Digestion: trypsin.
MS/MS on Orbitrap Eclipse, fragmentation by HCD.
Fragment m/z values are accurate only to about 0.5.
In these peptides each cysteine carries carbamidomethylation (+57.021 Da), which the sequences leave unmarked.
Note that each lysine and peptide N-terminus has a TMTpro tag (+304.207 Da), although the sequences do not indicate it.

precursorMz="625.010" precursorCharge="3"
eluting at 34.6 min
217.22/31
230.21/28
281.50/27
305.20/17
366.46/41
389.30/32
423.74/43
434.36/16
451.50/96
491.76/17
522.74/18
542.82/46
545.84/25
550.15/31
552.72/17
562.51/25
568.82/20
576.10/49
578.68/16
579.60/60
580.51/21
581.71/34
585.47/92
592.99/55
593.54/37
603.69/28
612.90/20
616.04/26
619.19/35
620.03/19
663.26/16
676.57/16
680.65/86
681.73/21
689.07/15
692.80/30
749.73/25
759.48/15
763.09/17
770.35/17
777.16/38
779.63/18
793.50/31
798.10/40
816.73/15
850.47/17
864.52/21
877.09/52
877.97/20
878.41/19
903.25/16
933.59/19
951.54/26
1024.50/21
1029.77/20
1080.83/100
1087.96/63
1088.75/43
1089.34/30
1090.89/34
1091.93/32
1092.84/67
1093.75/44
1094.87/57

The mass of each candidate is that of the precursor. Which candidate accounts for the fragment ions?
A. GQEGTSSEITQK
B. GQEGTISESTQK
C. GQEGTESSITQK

Candidate A: GQEGTSSEITQK. Number of matched b and y ions: 11 for A, 7 for B and 9 for C.

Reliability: high
Peak assignments: 434.36 = y1-NH3 | 451.50 = y1 | 562.51 = y2-NH3 | 579.60 = y2 | 580.51 = y2 M+1 | 676.57 = b4 | 680.65 = y3 | 681.73 = y3 M+1 | 692.80 = y10(2+) | 759.48 = b5-H2O | 793.50 = y4 | 864.52 = b6 | 933.59 = b7-H2O | 951.54 = b7 | 1080.83 = b8